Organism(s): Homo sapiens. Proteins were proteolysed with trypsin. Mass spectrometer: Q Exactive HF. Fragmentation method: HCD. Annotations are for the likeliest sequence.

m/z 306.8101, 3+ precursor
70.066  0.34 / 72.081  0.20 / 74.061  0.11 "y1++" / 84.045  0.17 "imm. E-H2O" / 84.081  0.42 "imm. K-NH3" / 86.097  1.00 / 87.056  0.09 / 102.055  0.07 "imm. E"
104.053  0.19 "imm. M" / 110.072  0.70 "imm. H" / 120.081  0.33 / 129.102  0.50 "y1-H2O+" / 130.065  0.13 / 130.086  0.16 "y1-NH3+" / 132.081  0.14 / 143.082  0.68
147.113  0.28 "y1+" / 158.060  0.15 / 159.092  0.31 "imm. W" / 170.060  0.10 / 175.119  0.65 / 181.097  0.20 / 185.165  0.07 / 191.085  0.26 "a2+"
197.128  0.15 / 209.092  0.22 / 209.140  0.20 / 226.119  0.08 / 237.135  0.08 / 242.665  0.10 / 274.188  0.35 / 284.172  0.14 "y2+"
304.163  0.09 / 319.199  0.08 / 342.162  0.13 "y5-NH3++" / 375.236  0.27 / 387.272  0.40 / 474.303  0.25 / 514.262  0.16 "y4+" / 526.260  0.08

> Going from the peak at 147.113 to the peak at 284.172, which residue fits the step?
Observed 137.059, residue mass 137.059, matched to histidine (H).

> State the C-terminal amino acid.
Lysine (K)

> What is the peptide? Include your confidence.
SMWTEHK
P(correct): 95%
Other possibilities: none in contention

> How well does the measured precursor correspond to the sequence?
Calc. m/z 306.8095, error +2.1 ppm.

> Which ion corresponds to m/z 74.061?
Ion: y1++. m/z: 74.061. Corresponds to the last residue (K), charge 2+.

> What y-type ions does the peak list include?
y1, y2 and y4.